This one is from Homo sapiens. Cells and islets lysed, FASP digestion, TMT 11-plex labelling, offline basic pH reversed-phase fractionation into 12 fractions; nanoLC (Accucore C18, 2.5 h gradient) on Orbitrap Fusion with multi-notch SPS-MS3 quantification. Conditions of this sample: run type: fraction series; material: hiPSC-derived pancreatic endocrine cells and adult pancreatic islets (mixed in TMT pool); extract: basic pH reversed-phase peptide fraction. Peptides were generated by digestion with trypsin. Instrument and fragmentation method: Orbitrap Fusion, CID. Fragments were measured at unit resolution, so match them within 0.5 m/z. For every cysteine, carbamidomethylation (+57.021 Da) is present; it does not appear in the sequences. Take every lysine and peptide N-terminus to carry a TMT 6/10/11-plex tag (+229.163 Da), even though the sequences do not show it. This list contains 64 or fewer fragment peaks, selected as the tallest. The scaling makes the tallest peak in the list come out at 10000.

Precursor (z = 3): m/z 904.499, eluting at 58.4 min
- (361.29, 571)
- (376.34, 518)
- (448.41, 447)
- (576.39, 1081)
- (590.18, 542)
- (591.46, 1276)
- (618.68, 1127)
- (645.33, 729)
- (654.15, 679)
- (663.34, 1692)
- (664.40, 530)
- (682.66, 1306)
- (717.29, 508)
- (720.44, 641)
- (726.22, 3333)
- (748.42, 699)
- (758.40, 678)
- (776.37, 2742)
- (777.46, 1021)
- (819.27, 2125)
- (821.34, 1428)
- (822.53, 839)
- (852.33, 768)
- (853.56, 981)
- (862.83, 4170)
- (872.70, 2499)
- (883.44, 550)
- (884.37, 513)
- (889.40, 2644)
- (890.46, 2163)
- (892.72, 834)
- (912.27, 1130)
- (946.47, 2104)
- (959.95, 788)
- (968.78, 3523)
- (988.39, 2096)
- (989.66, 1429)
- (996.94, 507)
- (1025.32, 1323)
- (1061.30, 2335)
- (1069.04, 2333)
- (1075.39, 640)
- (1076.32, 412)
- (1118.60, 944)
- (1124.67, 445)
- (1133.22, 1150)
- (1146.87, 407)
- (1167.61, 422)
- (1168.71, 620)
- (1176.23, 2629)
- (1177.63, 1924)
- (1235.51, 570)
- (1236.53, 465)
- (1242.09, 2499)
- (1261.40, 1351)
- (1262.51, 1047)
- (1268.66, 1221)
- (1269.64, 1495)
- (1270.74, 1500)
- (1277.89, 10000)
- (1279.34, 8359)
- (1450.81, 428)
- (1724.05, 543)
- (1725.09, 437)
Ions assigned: 376.34 is y1, 576.39 is b3, 591.46 is y3, 663.34 is b4, 664.40 is b4 iso1, 682.66 is y9 2+, 720.44 is y4, 726.22 is y10 2+, 748.42 is a5, 776.37 is b5, 777.46 is b5 iso1, 819.27 is y12 2+, 821.34 is y5, 822.53 is y5 iso1, 853.56 is y13-H2O 2+, 862.83 is y13 2+, 889.40 is b6, 912.27 is y14 2+, 946.47 is b15 2+, 968.78 is y15 2+, 988.39 is b7, 996.94 is b16 2+, 1025.32 is y16 2+, 1061.30 is b17 2+, 1069.04 is y17 2+, 1075.39 is b8, 1076.32 is b8 iso1, 1168.71 is b19 2+, 1176.23 is y19 2+, 1235.51 is y7, 1236.53 is y7 iso1, 1261.40 is b10, 1262.51 is b10 iso1, 1450.81 is y10, 1724.05 is y13, 1725.09 is y13 iso1
Candidate sequences: {"MSQSIIVSGESGAGKTENTK": "99%"}
Chemical formula: C106[13C]12H202N27[15N]3O39S
Calculated mass: 2710.4780 Da
Explained intensity: 53%
Bond coverage: 14 of 19
Organism: Homo sapiens
Observed mass: 2710.475 Da
Residues the ladder does not order: S2-Q3, G9-E10, G12-A13, G14-K15, N18-T19